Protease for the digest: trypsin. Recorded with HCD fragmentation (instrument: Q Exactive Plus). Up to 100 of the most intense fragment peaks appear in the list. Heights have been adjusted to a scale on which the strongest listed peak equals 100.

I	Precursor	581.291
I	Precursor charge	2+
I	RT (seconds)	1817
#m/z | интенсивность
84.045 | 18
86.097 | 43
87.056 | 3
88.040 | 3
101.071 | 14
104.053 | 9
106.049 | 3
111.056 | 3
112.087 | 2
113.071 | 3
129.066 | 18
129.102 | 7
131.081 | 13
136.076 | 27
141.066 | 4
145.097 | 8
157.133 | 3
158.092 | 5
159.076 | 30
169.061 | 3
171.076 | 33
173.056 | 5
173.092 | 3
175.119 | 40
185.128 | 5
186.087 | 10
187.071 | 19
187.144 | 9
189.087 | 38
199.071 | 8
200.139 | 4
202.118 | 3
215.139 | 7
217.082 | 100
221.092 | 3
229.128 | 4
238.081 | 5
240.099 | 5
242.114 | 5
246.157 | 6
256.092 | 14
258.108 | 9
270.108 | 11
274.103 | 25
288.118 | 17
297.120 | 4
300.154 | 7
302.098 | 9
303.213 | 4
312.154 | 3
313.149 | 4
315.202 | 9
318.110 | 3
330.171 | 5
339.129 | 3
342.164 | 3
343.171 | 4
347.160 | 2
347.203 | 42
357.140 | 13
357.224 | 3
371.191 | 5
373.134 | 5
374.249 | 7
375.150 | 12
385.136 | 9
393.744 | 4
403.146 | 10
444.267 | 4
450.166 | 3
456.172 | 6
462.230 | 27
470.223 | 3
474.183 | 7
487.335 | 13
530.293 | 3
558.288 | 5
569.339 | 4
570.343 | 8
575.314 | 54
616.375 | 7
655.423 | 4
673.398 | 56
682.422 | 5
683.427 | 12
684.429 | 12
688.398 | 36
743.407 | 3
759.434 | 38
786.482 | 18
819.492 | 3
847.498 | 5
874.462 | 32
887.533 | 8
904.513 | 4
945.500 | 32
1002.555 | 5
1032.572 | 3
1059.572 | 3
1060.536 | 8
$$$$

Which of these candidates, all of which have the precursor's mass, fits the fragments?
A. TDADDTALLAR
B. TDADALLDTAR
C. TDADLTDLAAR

B, i.e. TDADALLDTAR.

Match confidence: firm
Peak assignments:
175.119  y(1)
246.157  y(2)
347.203  y(3)
462.230  y(4)
575.314  y(5)
688.398  y(6)
759.434  y(7)
874.462  y(8)
945.500  y(9)
1060.536  y(10)
217.082  b(2)
288.118  b(3)
403.146  b(4)
474.183  b(5)
158.092  y(1)-NH3
229.128  y(2)-NH3
558.288  y(5)-NH3
199.071  b(2)-H2O
270.108  b(3)-H2O
385.136  b(4)-H2O
456.172  b(5)-H2O
189.087  a(2)
375.150  a(4)
145.097  int TA-CO
157.133  int AL-CO
159.076  int DA-CO
173.092  int TA
185.128  int AL
187.071  int DA
258.108  int ADA
300.154  int DAL
302.098  int DAD
371.191  int ADAL
373.134  int DADA
86.097  immonium L/I
88.040  immonium D
112.087  immonium R-NH3